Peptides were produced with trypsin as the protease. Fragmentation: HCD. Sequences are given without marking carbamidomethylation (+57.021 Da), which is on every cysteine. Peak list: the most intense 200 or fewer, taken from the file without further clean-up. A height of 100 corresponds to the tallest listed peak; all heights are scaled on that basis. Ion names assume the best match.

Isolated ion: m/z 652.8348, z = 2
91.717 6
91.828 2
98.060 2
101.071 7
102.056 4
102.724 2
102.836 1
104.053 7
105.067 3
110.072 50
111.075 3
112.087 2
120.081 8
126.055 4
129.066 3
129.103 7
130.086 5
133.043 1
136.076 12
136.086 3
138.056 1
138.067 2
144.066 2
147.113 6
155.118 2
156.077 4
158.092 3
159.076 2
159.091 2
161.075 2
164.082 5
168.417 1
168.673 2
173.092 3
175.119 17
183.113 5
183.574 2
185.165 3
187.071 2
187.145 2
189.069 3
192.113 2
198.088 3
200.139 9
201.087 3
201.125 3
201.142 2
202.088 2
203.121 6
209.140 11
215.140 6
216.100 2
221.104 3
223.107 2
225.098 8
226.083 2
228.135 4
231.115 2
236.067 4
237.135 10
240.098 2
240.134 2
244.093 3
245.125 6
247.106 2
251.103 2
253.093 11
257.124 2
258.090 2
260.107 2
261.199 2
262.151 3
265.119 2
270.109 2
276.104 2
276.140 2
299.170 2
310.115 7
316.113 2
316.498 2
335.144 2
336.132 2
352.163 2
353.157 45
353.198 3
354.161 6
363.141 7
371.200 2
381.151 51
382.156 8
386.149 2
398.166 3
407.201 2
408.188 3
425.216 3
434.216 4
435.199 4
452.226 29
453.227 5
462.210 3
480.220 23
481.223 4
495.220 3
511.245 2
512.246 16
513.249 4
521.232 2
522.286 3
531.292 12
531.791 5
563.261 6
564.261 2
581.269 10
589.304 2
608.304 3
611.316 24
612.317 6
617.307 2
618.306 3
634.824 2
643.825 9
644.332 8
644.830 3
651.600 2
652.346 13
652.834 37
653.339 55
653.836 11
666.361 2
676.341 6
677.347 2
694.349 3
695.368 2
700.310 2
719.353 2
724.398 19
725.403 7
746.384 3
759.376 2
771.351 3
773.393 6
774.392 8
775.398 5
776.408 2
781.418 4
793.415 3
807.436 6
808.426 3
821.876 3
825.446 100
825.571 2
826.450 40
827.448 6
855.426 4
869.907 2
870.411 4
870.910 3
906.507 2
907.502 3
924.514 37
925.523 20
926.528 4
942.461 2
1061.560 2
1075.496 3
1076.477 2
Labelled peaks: {"175.119": "y1", "262.151": "y2", "425.216": "y3", "512.246": "y4", "611.316": "y5", "724.398": "y6", "825.446": "y7", "924.514": "y8", "531.292": "y9++", "129.066": "b2", "244.093": "b3", "381.151": "b4", "480.220": "b5", "581.269": "b6", "694.349": "b7", "793.415": "b8", "158.092": "y1-NH3", "245.125": "y2-NH3", "407.201": "y3-H2O", "408.188": "y3-NH3", "495.220": "y4-NH3", "807.436": "y7-H2O", "808.426": "y7-NH3", "906.507": "y8-H2O", "522.286": "y9-H2O++", "608.304": "y11-H2O++", "226.083": "b3-H2O", "363.141": "b4-H2O", "462.210": "b5-H2O", "563.261": "b6-H2O", "676.341": "b7-H2O", "101.071": "a2", "216.100": "a3", "353.157": "a4", "452.226": "a5", "666.361": "a7", "643.825": "p-H2O++", "652.834": "p++", "183.113": "internal VT-H2O", "187.145": "internal TI-CO", "201.125": "internal VT", "209.140": "internal HV-CO", "215.140": "internal TI", "223.107": "internal SY-CO", "225.098": "internal DH-CO", "237.135": "internal HV", "251.103": "internal SY", "253.093": "internal DH", "310.115": "internal GDH", "352.163": "internal DHV", "110.072": "imm(H)", "112.087": "imm(R-NH3)", "136.076": "imm(Y)", "111.075": "imm(H) isotope", "354.161": "a4 isotope", "382.156": "b4 isotope", "453.227": "a5 isotope", "481.223": "b5 isotope", "513.249": "y4 isotope", "531.791": "y9++ isotope", "564.261": "b6-H2O isotope", "612.317": "y5 isotope", "644.332": "p-H2O++ isotope", "644.830": "p-H2O++ 2nd isotope", "653.339": "p++ isotope", "653.836": "p++ 2nd isotope", "677.347": "b7-H2O isotope", "725.403": "y6 isotope", "826.450": "y7 isotope", "827.448": "y7 2nd isotope", "925.523": "y8 isotope", "926.528": "y8 2nd isotope"}
Matches: {"AGDHVTIVSYSR": "almost certain"}
Modifications: none | Calculated mass: 1303.6521 Da | Mass error: +2.3 ppm | Share of listed intensity explained: 75% | Observed mass: 1303.655 Da | Stretches of unproven order: A1-G2